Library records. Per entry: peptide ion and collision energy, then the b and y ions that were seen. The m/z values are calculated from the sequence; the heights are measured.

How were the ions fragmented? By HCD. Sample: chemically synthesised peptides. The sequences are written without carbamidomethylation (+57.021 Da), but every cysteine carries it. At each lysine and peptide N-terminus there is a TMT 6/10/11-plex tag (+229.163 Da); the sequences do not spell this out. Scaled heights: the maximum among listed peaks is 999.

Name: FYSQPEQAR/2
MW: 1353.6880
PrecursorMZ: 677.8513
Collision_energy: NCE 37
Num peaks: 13
175.119 999 y1
246.156 106 y2
374.215 319 y3
377.239 489 b1
540.302 361 b2
600.310 404 y5
627.334 340 b3
728.369 128 y6
755.393 935 b4
815.401 319 y7
978.464 531 y8
981.488 255 b6
1109.547 149 b7

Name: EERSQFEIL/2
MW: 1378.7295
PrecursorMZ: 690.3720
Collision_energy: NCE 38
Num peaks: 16
132.102 60 y1
245.186 90 y2
359.213 80 b1
366.198 60 b4++
430.227 90 b5++
488.255 50 b2
503.761 90 b6++
568.283 999 b7++
624.825 170 b8++
644.357 20 b3
731.389 30 b4
859.447 10 b5
892.489 20 y7
1006.516 10 b6
1021.531 50 y8
1135.558 60 b7

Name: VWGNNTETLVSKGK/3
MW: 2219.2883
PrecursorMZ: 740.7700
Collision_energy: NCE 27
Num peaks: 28
329.239 999 b1
376.276 210 y1
395.781 100 y3++
433.297 390 y2
439.297 380 y4++
488.831 290 y5++
515.318 210 b2
545.373 130 y6++
572.339 70 b3
595.897 370 y7++
660.419 80 y8++
686.382 70 b4
710.942 100 y9++
767.964 90 y10++
790.555 70 y3
800.425 70 b5
824.985 70 y11++
853.496 270 y12++
877.587 270 y4
894.506 150 b12++
901.473 30 b6
923.017 30 b13++
946.536 579 y13++
976.656 90 y5
1030.516 50 b7
1131.563 40 b8
1190.787 20 y7
1244.647 30 b9

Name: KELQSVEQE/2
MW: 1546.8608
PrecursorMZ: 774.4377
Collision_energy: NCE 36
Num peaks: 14
148.060 60 y1
276.119 70 y2
479.310 539 b4++
522.826 999 b5++
572.361 460 b6++
587.428 100 b1
636.882 809 b7++
700.911 330 b8++
716.471 190 b2
829.555 170 b3
957.613 230 b4
1044.645 310 b5
1143.714 160 b6
1272.756 220 b7

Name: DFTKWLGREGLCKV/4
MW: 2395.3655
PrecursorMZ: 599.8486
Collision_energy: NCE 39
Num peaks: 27
118.086 48 y1
318.191 24 y3++
345.197 999 b1
475.344 380 y2
475.789 714 b4++
488.291 95 b8+++
492.266 143 b2
531.305 48 b9+++
545.816 24 y7++
550.312 71 b10+++
568.829 547 b5++
574.326 95 y8++
588.007 48 b11+++
593.313 95 b3
602.027 71 y11+++
625.371 333 b6++
630.868 119 y9++
635.375 523 y3
635.710 119 y12+++
641.350 48 b12+++
653.882 143 b7++
684.732 380 y13+++
723.908 309 y10++
796.453 48 b9++
805.480 190 y5
824.964 48 b10++
934.523 95 y6

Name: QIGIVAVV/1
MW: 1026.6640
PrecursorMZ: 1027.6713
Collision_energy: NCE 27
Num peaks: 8
358.229 260 b1
471.313 340 b2
528.334 190 b3
641.418 719 b4
670.450 30 y7
740.487 859 b5
811.524 849 b6
910.592 999 b7

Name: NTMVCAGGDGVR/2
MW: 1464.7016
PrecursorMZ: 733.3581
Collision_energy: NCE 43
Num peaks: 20
175.119 440 y1
274.187 20 y2
331.209 999 y3
344.213 240 b1
445.261 270 b2
503.257 20 y5
560.279 50 y6
576.301 320 b3
631.316 50 y7
675.370 180 b4
791.346 60 y8
835.400 90 b5
890.415 50 y9
906.438 30 b6
963.459 20 b7
1020.480 10 b8
1021.455 50 y10
1122.503 30 y11
1135.507 40 b9
1192.529 20 b10

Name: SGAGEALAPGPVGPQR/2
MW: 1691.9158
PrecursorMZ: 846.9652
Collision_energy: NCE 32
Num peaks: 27
175.119 150 y1
317.202 180 b1
374.224 100 b2
400.230 50 y3
445.261 190 b3
457.252 130 y4
502.282 80 b4
556.320 10 y5
631.325 370 b5
653.373 70 y6
702.362 370 b6
710.394 60 y7
807.447 859 y8
815.446 659 b7
878.484 360 y9
886.483 999 b8
983.536 20 b9
991.568 180 y10
1040.557 90 b10
1062.605 290 y11
1191.648 60 y12
1236.679 110 b12
1248.670 180 y13
1293.700 50 b13
1319.707 60 y14
1376.728 170 y15
1518.811 70 b15

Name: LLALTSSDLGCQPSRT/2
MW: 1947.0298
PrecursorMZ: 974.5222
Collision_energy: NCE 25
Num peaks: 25
276.167 20 y2
343.254 509 b1
456.338 480 b2
460.251 250 y4
527.375 500 b3
588.310 100 y5
640.460 450 b4
741.507 280 b5
748.341 50 y6
803.399 20 y15++
805.362 180 y7
828.539 90 b6
914.993 430 b15++
918.446 999 y8
1030.598 809 b8
1033.473 100 y9
1120.505 140 y10
1143.682 100 b9
1207.537 250 y11
1308.585 400 y12
1360.734 80 b11
1421.669 270 y13
1488.793 180 b12
1492.706 270 y14
1605.790 240 y15

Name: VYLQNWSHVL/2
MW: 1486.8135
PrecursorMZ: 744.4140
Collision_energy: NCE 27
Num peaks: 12
231.170 20 y2
329.239 40 b1
368.229 140 y3
455.261 60 y4
492.302 20 b2
605.386 30 b3
629.333 999 b8++
678.867 969 b9++
733.445 40 b4
847.488 90 b5
1033.567 100 b6
1120.599 260 b7